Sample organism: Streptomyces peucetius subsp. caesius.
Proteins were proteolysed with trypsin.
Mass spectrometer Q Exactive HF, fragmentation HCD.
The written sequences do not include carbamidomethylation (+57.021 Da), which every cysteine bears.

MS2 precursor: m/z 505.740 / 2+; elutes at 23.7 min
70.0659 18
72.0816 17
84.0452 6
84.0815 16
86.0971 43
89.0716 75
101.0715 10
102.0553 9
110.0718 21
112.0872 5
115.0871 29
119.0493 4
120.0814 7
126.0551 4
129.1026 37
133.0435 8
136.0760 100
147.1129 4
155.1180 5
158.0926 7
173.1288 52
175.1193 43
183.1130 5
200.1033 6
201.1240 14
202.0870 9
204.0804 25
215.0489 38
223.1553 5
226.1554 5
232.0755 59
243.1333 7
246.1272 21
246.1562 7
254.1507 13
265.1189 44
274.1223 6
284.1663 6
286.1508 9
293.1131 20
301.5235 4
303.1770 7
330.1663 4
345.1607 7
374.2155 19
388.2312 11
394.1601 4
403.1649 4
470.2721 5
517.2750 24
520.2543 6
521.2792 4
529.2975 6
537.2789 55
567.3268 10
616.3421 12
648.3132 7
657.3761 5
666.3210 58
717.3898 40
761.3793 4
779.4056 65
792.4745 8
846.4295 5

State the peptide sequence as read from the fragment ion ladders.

Charge 2+ and m/z 505.740 put the neutral mass of the precursor at 1009.465 Da.

y ions: C-terminus first, starting mass water plus a proton (19.018):
y1 175.1193: +156.1015 = R
y2 303.1770: +128.0577 = Q
y3 374.2155: +71.0385 = A
y4 537.2789: +163.0634 = Y
y5 666.3210: +129.0421 = E
y6 779.4056: +113.0846 = L/I
Spacing between the final y ion and MH+: 231.07 = perhaps A + C(+57.02) (order unknown)

The b ladder begins at 1.007 (a proton) and is read from the N-terminus:
b2 232.0755: +231.0682 = perhaps A + C(+57.02) (order unknown)
b3 345.1607: +113.0852 = L/I

Combined: [gap 231.0682]LEYAQR. These steps give only the mass of each gap. Read L as L or I.

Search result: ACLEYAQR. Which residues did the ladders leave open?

AC(cam) weighs 231.068, for the gap of 231.0682.
The peptide's calculated mass is 1009.465 Da.

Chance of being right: 0.99
Fragment ions: 84.0452 = Imm-E-H2O; 86.0971 = Imm-L/I; 101.0715 = Imm-Q; 102.0553 = Imm-E; 112.0872 = Imm-R-NH3; 133.0435 = Imm-C(cam); 136.0760 = Imm-Y; 158.0926 = y1-NH3; 175.1193 = y1; 200.1033 = internal AQ; 204.0804 = a2; 232.0755 = b2; 243.1333 = internal LE; 246.1272 = internal CL-CO; 265.1189 = internal EY-CO; 274.1223 = internal CL; 286.1508 = y2-NH3; 293.1131 = internal EY; 303.1770 = y2; 345.1607 = b3; 374.2155 = y3; 403.1649 = internal CLE; 520.2543 = y4-NH3; 537.2789 = y4; 648.3132 = y5-H2O; 666.3210 = y5; 779.4056 = y6